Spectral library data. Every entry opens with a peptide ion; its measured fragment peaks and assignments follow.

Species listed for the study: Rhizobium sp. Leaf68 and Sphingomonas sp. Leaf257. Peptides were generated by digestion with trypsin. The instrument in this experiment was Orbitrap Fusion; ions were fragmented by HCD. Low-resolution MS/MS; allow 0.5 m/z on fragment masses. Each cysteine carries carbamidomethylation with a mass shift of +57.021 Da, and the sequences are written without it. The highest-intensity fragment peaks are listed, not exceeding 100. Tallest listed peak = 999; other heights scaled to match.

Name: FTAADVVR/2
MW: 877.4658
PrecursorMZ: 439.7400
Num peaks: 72
115.05 21
120.13 835
121.10 20
129.12 27
142.11 15
143.11 24
145.01 57
155.06 27
158.05 27 y1-NH3
159.06 41
173.10 101
174.20 23
175.12 174 y1
176.11 591
177.08 28
183.04 11
186.10 64
187.09 13
199.18 13
201.19 16
203.15 31
205.11 15
213.08 10
214.20 12
215.13 17
221.14 462 a2
222.21 16
231.14 217 b2-H2O
232.04 14
241.06 11
249.06 109 b2
257.12 56 y2-NH3
258.13 48
274.17 51 y2
286.09 21
302.21 83 b3-H2O
303.14 13
313.16 12
320.12 13
329.20 41
349.31 11
356.25 25 y3-NH3
357.17 58
359.11 14
369.26 16
373.25 301 y3
374.29 18 y3 13C
385.18 12
415.24 23
416.29 23
417.24 12
421.83 11
428.27 11
430.73 16
456.19 18
470.43 17
471.27 20 y4-NH3
488.30 188 y4
489.26 20 y4 13C
502.47 11
527.37 11
559.35 343 y5
560.29 29 y5 13C
613.32 20 y6-NH3
630.36 999 y6
631.36 101 y6 13C
687.34 18
697.33 11
713.40 26 y7-H2O
731.46 260 y7
732.46 29 y7 13C
741.34 76
Est. probability: 99%

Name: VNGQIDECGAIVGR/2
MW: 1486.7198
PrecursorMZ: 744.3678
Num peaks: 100
129.13 107
136.09 181
169.07 144
173.08 109
175.12 144 y1
186.14 186 a2
197.05 111 b2-NH3
202.22 116
212.11 85
214.11 262 b2
223.08 93
232.15 708 y2
235.10 157
270.09 128
271.03 274
272.05 176
273.15 111
283.19 108
288.11 195
299.12 147
300.07 197
302.24 85
327.15 169
331.21 465 y3
341.29 88
347.19 107
354.11 93
355.13 163
364.33 114
367.11 90
368.33 124
371.14 97
382.19 324 b4-NH3
396.14 233
397.08 97
398.23 280
399.13 157
400.13 166
413.18 166
414.12 91
417.24 121
418.14 224
444.27 208 y4
450.12 119
451.99 102
463.72 94
466.32 226
467.28 181
469.24 192
472.24 100
484.03 142
488.59 97
494.22 132 b5-H2O
495.20 87
507.80 99
515.30 113 y5
521.94 107
524.16 86
525.63 173
549.57 88
551.62 89
561.99 99
570.25 109
572.32 343 y6
573.55 117
588.38 135
598.39 252
600.55 129
607.18 117
613.32 144
624.28 89
627.36 185 b6
629.13 105
646.22 96
651.33 109
686.29 142
690.33 107
701.55 324
708.43 175
709.45 107
714.02 86
722.61 107
726.46 328
727.37 301
732.45 422 y7
733.39 105 y7 13C
734.58 86
735.61 256 prec-H2O 2+
736.23 193
808.32 98
830.40 116
861.43 378 y8
862.40 119 y8 13C
871.26 88
919.54 128
928.46 181
963.52 120
976.44 999 y9
977.39 216 y9 13C
1089.54 472 y10
Est. probability: 99%

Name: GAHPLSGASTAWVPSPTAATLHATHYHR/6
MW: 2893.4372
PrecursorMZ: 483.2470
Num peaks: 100
110.24 186 imm(H)
115.06 107
120.08 702
129.09 281 b2
130.09 302
132.15 101
143.06 108
145.04 144
157.07 413 y1-H2O or y2 2+
159.06 999 imm(W)
171.09 258
173.07 153
175.13 329 y1
183.07 114
185.06 302
187.13 224
199.06 132
213.12 121
221.11 204
235.12 104
242.07 119
244.17 122
248.19 180
249.13 123
252.18 308
258.15 212
266.14 117 b3
306.28 188
308.17 147
312.18 143 y2
314.30 112
331.22 109
345.22 117 b4-H2O
358.14 218
361.18 156
365.38 179
368.62 113
370.02 125
373.47 111
386.26 162
392.49 113
411.15 119
413.32 111
414.28 112
422.23 651
423.30 109
424.32 111
426.17 125
435.29 318
444.79 111
445.97 139
452.30 206
457.57 169
461.22 378 y7 2+
466.35 133
469.05 200
470.28 640
471.16 174
473.01 100
475.25 203 y3
476.27 164
477.45 201
478.87 493
486.52 103
492.80 445
503.38 153
517.98 228
525.02 105
526.08 252
534.60 302
535.47 609
551.11 175
568.58 232
578.92 734
579.61 203
594.61 208
603.83 374 y10 2+
608.57 310
612.30 124 y4
620.30 147 b7
630.67 112
639.46 408 y11 2+
652.47 427
666.16 216
681.02 119
689.98 354 y12 2+
691.24 222 b8
694.98 190
699.94 130
713.35 240 y5
715.41 134
729.35 138
738.59 262
782.19 143 y14 2+
784.44 273 y6
785.43 130 y6 13C
921.48 228 y7
922.54 100 y7 13C
932.49 121 b11-H2O
950.46 166 b11
Est. probability: 99%

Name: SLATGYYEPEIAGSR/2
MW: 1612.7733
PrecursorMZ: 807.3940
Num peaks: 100
129.07 21
136.09 161 imm(Y)
145.01 27
173.08 387 a2
175.13 23 y1
193.07 22
201.11 373 b2
202.02 24
212.10 36
227.12 25
254.17 36 b3-H2O
272.16 200 b3
273.18 24
291.16 26
293.01 31
299.21 41
303.01 43
304.08 21
319.19 117 y3
322.12 56
327.17 47
328.17 28
341.25 35
355.23 48 b4-H2O
361.21 33
365.18 85 y7 2+
373.21 101 b4
374.14 24 b4 13C
384.16 33
390.22 176 y4
391.12 24 y4 13C
393.24 40
394.28 144
395.21 21
412.17 127 b5-H2O
417.19 25
429.26 27
430.18 61
431.29 24
439.10 28
441.13 36
442.77 32
449.00 28
456.13 29
457.20 30
464.21 22
467.23 22
476.26 21
477.11 24
485.21 27
491.24 42
494.11 21
503.25 76 y5
504.31 36
512.35 38
513.26 23
515.03 58
522.15 23
528.22 23
529.35 35
530.23 27
531.28 23
547.32 44
548.39 47
555.15 22
556.09 24
557.37 67
558.38 20
565.26 61 a6
566.26 32
575.24 94 b6-H2O
576.05 24 b6-H2O 13C
580.22 21
586.15 33
593.31 50 b6
596.23 33
614.16 29
619.31 22
632.26 38 y6
634.28 27
667.42 44
685.36 21
698.52 68
711.40 32 y7-H2O
712.36 26
720.35 23
728.57 23
729.39 999 y7
730.35 226 y7 13C
738.33 44 b7-H2O
789.35 22
798.64 36
801.22 27
840.41 57 y8-H2O
858.47 384 y8
859.45 72 y8 13C
1021.52 397 y9
1022.46 150 y9 13C
1184.68 21
1241.61 37 y11
Est. probability: 99%

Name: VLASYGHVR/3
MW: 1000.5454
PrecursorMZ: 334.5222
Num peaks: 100
110.24 107 imm(H)
112.19 23
113.14 67
114.19 24
115.22 22
116.10 24
119.13 21
120.15 30
129.18 56
130.18 45
131.12 181
132.10 22
136.14 755 imm(Y)
137.14 58
147.15 21
149.00 24
157.13 269 y1-H2O or y4 3+
158.10 68
159.06 97
167.13 71
175.18 455 y1
176.10 38
178.06 73
185.17 592 a2
186.13 70
188.06 25
195.11 204 b2-H2O
196.08 21
206.26 219 y3 2+
209.15 41
213.19 79 b2
214.20 23
217.19 21
221.15 33
223.15 449
224.13 72
226.26 23
233.14 27
234.68 205 y4 2+
237.14 62
238.17 21
240.01 24
246.18 30
251.15 49
254.23 34
255.08 21
257.18 66
258.16 24
272.15 45
274.24 241 y2
275.25 43
276.17 33
286.21 22
294.17 101
295.19 25
304.21 23
307.53 60
308.23 42
311.22 27
314.10 23
316.18 136 y5 2+
316.80 83
340.21 23
342.28 36
350.90 77
355.91 22
358.18 111
359.47 151
360.25 59
364.83 61
376.21 24
386.29 33
394.25 61
395.27 42
411.27 221 y3
412.24 53 y3 13C
417.22 56
427.24 23
429.24 23
433.26 27
445.22 61
451.24 96
452.24 31
457.21 87
468.29 999 y4
469.27 247 y4 13C
494.32 23
516.21 42
544.30 41
545.29 27
614.32 39
615.27 26
631.36 367 y5
632.34 161 y5 13C
700.44 29
701.37 40
718.39 321 y6
719.39 128 y6 13C
789.45 83 y7
790.40 42 y7 13C
Est. probability: 99%